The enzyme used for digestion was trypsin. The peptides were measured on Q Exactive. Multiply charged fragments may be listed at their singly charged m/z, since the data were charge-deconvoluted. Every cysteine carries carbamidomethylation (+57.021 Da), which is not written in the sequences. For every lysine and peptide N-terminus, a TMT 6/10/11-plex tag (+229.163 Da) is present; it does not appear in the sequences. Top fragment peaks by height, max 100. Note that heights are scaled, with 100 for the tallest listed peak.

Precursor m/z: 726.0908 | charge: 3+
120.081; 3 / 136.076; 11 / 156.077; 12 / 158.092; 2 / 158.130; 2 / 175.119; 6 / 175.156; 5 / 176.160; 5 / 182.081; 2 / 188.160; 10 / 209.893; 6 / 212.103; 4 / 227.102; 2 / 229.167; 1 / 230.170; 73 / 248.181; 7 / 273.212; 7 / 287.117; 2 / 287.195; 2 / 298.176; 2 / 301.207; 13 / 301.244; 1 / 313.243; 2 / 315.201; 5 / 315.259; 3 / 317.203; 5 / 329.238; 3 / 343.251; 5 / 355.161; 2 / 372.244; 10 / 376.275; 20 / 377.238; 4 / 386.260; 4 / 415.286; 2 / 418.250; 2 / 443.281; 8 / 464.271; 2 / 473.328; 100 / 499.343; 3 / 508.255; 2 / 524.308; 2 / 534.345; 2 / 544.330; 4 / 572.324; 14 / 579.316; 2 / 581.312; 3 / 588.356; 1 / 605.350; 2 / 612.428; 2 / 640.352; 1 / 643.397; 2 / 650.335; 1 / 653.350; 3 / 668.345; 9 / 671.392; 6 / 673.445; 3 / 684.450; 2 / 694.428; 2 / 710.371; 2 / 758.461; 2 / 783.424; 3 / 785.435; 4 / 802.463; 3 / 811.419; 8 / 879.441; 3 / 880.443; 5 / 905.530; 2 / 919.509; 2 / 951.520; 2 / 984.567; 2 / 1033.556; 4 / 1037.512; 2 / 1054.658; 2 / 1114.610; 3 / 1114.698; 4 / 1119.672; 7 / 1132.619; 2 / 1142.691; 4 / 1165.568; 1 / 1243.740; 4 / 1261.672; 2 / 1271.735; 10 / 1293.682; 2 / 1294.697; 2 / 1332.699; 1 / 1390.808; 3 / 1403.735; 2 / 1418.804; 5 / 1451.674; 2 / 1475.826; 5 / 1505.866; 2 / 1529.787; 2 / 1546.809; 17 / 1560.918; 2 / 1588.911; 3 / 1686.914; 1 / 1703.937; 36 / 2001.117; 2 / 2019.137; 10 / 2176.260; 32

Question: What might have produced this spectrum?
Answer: {"AAAEVNKEFGLDPK": "very strong, 99%"}

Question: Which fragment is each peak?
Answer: [(473.328, "y2"), (230.170, "intact tag"), (1703.937, "b12"), (2176.260, "precursor"), (376.275, "y1"), (572.324, "b4"), (301.207, "b1"), (372.244, "b2"), (1271.735, "b8"), (443.281, "b3"), (273.212, "a1"), (671.392, "b5"), (1475.826, "b10"), (1418.804, "b9"), (1243.740, "a8"), (1114.698, "a7"), (544.330, "a4"), (1142.691, "b7"), (785.435, "b6"), (1390.808, "a9"), (120.081, "imm(F)"), (1588.911, "b11"), (1560.918, "a11"), (758.461, "y5"), (643.397, "a5"), (1505.866, "y9"), (415.286, "a3"), (905.530, "y6"), (588.356, "y3"), (1686.914, "b12-NH3")]

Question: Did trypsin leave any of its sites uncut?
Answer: 1 skipped, after K7.

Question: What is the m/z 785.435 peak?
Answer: The ion observed at m/z 785.435 is b6. It represents the first 6 residues (AAAEVN), charge 1+.

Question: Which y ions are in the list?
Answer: y1, y2, y3, y5, y6 and y9.

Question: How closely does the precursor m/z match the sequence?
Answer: Calculated m/z 726.0909 implies an error of -0.1 ppm.